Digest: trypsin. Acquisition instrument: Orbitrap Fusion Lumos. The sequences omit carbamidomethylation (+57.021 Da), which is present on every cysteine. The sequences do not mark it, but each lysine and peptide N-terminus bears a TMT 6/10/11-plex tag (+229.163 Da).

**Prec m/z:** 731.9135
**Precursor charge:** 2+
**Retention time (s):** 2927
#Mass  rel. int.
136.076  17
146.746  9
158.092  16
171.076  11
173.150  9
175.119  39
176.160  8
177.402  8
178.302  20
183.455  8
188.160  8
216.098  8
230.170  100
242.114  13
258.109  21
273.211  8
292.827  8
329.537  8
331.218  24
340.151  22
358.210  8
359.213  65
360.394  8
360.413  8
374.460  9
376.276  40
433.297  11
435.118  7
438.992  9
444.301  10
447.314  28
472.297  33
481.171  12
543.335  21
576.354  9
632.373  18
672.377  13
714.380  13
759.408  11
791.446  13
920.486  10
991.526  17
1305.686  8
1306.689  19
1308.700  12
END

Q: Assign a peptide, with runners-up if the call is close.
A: EIAESQEAK 99%

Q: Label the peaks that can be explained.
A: 230.170 intact tag; 331.218 a1; 359.213 b1; 376.276 y1; 444.301 a2; 447.314 y2; 472.297 b2; 543.335 b3; 576.354 y3; 672.377 b4; 759.408 b5; 791.446 y5; 920.486 y6; 991.526 y7

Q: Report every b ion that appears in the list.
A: b1, b2, b3, b4 and b5.

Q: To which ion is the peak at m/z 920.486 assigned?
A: m/z 920.486: y6, the last 6 residues (ESQEAK), charge 1+.

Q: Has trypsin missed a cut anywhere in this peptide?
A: It has none.

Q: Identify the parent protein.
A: Apoptosis-stimulating of p53 protein 2 (Tp53bp2, Q8CG79), residues 181 to 189 (shared; other genes: 1).